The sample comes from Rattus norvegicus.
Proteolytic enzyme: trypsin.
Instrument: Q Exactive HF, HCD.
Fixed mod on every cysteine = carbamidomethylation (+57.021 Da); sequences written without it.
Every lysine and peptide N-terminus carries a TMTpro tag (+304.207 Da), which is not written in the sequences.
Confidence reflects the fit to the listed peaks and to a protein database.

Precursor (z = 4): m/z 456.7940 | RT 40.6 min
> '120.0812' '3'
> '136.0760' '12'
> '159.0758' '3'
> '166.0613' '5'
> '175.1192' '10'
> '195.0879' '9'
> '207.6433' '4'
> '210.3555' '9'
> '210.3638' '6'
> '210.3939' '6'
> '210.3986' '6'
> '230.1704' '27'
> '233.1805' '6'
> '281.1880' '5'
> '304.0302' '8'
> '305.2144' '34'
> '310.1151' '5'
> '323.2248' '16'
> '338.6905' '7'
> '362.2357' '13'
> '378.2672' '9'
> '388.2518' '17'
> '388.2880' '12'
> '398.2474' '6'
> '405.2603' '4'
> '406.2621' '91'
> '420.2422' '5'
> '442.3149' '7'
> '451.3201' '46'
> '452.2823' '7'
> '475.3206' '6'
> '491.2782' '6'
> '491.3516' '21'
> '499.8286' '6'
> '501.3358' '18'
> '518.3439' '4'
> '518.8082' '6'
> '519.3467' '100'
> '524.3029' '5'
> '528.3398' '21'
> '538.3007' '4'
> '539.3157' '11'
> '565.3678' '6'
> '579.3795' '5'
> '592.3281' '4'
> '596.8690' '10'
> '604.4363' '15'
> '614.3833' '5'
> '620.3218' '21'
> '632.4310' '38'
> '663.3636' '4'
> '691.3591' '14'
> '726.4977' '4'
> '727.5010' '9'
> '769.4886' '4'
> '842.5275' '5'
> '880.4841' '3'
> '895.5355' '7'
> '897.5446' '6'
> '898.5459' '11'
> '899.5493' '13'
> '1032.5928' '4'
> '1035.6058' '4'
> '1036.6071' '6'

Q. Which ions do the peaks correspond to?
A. 451.3201 (y1+) | 442.3149 (y2++) | 499.8286 (y3++) | 528.3398 (y4++) | 596.8690 (y5++) | 398.2474 (y5+++) | 406.2621 (b1+) | 519.3467 (b2+) | 632.4310 (b3+) | 769.4886 (b4+) | 501.3358 (b2-H2O+) | 378.2672 (a1+) | 491.3516 (a2+) | 604.4363 (a3+) | 195.0879 (HG internal) | 310.1151 (HGD internal) | 305.2144 (intact tag)

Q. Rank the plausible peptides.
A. TLIHGDKK
Estimated confidence: 99%

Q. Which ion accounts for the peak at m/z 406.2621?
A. The peak at m/z 406.2621 is the ion b1+, which here means the first residue (T), charge 1+.

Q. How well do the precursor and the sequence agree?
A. Expected m/z 456.7935; deviation +1.0 ppm.

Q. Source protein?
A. Cytosolic 10-formyltetrahydrofolate dehydrogenase (Aldh1l1, P28037), residues 122 to 129 (other genes whose proteins hold it: 1).